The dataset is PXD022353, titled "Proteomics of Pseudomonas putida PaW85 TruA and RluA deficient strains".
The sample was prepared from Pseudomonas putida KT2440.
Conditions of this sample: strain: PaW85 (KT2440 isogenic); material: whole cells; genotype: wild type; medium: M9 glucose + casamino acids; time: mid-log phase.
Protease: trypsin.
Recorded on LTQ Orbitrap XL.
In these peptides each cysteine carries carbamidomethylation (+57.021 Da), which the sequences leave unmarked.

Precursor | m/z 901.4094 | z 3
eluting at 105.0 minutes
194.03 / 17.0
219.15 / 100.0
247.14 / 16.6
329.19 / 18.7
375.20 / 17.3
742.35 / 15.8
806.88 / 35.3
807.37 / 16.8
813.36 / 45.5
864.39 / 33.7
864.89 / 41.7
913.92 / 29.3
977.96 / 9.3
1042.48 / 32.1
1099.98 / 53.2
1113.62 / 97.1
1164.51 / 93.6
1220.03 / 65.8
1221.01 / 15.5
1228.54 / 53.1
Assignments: y3+ 329.19 | y13++ 742.35 | y14++ 806.88 | y15++ 864.39 | y16++ 913.92 | y17++ 977.96 | y18++ 1042.48 | y19++ 1099.98 | y20++ 1164.51 | y21++ 1228.54 | b2+ 247.14 | b3+ 375.20 | y21-NH3++ 1220.03 | a2+ 219.15 | y15++ M+1 864.89
Shortlist:
- FVQEDEQVDEGEQRDDFAHVPGR - fairly confident
Molecular formula: C114H168N34O43
Calculated monoisotopic mass: 2701.2005 Da
Mass error: +2.2 ppm
Matched intensity: 76%
Bond coverage: 10 of 22
Protein match: Methionine import ATP-binding protein MetN 1 (metN1, Q88RL5)
Position in protein: 241-263
Neutral mass: 2701.206 Da
Stretches of unproven order: F1-V2, G11-V20, P21-R23